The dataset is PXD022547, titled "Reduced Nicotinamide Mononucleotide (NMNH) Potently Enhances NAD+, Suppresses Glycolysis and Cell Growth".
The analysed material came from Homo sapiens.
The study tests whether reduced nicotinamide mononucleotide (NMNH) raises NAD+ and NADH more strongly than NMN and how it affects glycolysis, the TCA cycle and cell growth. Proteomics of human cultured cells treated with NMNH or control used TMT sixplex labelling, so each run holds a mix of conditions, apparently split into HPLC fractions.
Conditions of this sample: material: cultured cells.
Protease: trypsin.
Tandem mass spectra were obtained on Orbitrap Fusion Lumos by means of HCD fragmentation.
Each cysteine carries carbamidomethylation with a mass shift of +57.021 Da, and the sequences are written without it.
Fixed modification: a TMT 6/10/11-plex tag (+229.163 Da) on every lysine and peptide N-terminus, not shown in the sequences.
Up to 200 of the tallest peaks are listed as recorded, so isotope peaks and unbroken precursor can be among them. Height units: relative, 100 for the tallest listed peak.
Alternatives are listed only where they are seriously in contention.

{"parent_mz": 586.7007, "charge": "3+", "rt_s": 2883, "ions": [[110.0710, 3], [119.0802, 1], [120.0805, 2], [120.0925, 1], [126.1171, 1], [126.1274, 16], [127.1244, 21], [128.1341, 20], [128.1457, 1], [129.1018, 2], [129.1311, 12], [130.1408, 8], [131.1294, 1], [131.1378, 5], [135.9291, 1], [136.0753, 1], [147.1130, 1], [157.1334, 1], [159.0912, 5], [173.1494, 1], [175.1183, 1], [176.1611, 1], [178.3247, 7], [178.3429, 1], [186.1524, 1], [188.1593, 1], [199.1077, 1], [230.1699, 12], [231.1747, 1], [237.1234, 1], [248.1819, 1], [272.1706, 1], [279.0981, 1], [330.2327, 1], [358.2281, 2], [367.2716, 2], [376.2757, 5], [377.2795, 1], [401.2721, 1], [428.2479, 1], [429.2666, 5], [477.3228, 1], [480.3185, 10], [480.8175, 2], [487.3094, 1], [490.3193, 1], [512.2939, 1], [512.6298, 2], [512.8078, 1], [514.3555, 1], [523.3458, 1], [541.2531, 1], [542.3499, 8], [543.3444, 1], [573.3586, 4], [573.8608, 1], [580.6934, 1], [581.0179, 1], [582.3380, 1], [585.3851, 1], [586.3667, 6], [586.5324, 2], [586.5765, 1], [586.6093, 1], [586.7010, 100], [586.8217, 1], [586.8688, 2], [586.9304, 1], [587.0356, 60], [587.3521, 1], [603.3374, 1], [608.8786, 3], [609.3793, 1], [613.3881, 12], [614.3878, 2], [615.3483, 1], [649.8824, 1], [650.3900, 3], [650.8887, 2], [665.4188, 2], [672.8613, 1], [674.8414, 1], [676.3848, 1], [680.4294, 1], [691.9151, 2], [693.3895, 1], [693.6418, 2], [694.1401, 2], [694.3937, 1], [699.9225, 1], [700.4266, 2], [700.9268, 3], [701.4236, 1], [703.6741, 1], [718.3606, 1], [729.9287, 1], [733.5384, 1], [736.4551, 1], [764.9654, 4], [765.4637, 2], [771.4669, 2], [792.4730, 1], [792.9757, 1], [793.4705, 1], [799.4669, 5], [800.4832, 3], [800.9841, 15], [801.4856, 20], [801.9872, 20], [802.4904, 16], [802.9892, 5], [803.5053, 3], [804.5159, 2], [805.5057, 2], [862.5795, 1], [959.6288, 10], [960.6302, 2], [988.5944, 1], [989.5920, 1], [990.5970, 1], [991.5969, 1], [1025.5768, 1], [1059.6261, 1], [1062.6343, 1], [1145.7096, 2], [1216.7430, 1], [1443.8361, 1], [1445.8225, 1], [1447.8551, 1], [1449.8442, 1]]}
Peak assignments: 126.1171 is reporter ion, 126.1274 is reporter ion, 127.1244 is reporter ion, 128.1341 is reporter ion, 129.1311 is reporter ion, 130.1408 is reporter ion, 131.1378 is reporter ion, 159.0912 is imm W, 230.1699 is tag ion, 231.1747 is tag ion M+1, 330.2327 is a2, 358.2281 is b2, 367.2716 is y2++, 376.2757 is y1, 377.2795 is y1 M+1, 401.2721 is a3, 429.2666 is b3, 480.3185 is y4++, 480.8175 is y4++ M+1, 487.3094 is int EK, 514.3555 is a4, 542.3499 is b4, 573.3586 is y5++, 573.8608 is y5++ M+1, 580.6934 is prec-H2O+++, 586.7010 is prec+++, 608.8786 is y6++, 609.3793 is y6++ M+1, 613.3881 is b5, 614.3878 is b5 M+1, 665.4188 is y7++, 691.9151 is b9++, 733.5384 is y2, 736.4551 is y9++, 771.4669 is a6, 799.4669 is b6, 862.5795 is y3, 959.6288 is y4, 960.6302 is y4 M+1, 1145.7096 is y5, 1216.7430 is y6
Peptide call: GAAIAWPEKK [99%]
Modifications: only the fixed ones; Precursor mass error: -0.3 ppm; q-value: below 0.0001; From protein: Calmodulin-regulated spectrin-associated protein 1 (CAMSAP1, Q5T5Y3); Protein's organism: Homo sapiens; Order not shown by the fragments: none